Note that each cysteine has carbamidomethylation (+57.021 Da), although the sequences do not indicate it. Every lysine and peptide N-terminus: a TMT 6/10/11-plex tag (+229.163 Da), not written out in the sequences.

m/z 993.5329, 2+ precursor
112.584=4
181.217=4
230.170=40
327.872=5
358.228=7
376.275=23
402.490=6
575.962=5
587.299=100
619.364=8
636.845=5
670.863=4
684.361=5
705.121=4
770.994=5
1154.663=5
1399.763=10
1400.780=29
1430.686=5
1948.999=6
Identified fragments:
376.275: y1
619.364: y3
1399.763: y11
358.228: b1
587.299: b3
230.170: whole tag
Possible identities:
1) QNDPPSLETGVQDK (moderate)
Neutral mass: 1985.051 Da

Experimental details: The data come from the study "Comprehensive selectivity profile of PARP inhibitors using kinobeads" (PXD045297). Sample from Homo sapiens. Lysate mix (HEK293, K-562, placenta, HepG2) incubated with kinobeads and inhibitor dose series (30 uM start, 5-fold dilution); TMT labelled, no offline fractionation, Orbitrap LC-MS/MS. The sample: material: lysate mix of HEK293, K-562, HepG2 cells and placenta; method: kinobeads pull-down, TMT labelled. Digestion enzyme: trypsin.